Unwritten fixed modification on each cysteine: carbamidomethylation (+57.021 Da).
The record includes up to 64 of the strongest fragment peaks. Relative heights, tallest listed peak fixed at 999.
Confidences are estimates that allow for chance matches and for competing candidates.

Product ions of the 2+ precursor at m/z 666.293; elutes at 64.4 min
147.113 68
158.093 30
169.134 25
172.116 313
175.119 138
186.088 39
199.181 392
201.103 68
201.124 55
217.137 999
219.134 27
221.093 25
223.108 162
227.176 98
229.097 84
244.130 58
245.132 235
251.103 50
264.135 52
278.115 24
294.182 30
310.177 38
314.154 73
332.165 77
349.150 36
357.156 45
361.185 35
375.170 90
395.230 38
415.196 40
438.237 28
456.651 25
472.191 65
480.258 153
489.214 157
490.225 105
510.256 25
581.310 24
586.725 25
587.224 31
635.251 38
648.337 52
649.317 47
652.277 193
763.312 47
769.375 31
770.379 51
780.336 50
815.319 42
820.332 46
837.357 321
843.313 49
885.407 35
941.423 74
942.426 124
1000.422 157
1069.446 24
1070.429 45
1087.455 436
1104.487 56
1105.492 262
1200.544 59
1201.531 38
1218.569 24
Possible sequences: {"MLSYGQYNMD[-18.0106]K": "90%"}
PTMs: dehydration on D10; Monoisotopic mass: 1330.5686 Da; Bonds covered: 10 of 10; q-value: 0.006; Neutral mass: 1330.571 Da; Order not fixed by the main ion series: none
Fragment matches:
147.113 68 y1
158.093 30 internal-GQ-28
169.134 25 unassigned
172.116 313 unassigned
175.119 138 unassigned
186.088 39 internal-GQ
199.181 392 unassigned
201.103 68 unassigned
201.124 55 internal-LS
217.137 999 a2
219.134 27 unassigned
221.093 25 internal-YG
223.108 162 internal-SY-28
227.176 98 unassigned
229.097 84 unassigned
244.130 58 y2
245.132 235 b2
251.103 50 internal-SY
264.135 52 unassigned
278.115 24 internal-YN
294.182 30 unassigned
310.177 38 unassigned
314.154 73 b3-18
332.165 77 b3
349.150 36 internal-YGQ
357.156 45 y3-18
361.185 35 unassigned
375.170 90 y3
395.230 38 unassigned
415.196 40 unassigned
438.237 28 unassigned
456.651 25 unassigned
472.191 65 y4-17
480.258 153 unassigned
489.214 157 y4
490.225 105 unassigned
510.256 25 unassigned
581.310 24 unassigned
586.725 25 unassigned
587.224 31 unassigned
635.251 38 y5-17
648.337 52 unassigned
649.317 47 unassigned
652.277 193 y5
763.312 47 y6-17
769.375 31 unassigned
770.379 51 unassigned
780.336 50 y6
815.319 42 unassigned
820.332 46 y7-17
837.357 321 y7
843.313 49 unassigned
885.407 35 unassigned
941.423 74 unassigned
942.426 124 unassigned
1000.422 157 y8
1069.446 24 y9-18
1070.429 45 unassigned
1087.455 436 y9
1104.487 56 unassigned
1105.492 262 unassigned
1200.544 59 y10
1201.531 38 unassigned
1218.569 24 unassigned

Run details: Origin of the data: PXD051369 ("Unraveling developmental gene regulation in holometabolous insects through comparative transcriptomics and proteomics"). Organism: Bombyx mori. Sample details: material: whole animal; time: pupa, day 3 post-pupation; stage: pupa. Protease: trypsin. How were the spectra acquired? On Orbitrap Exploris 480, using HCD.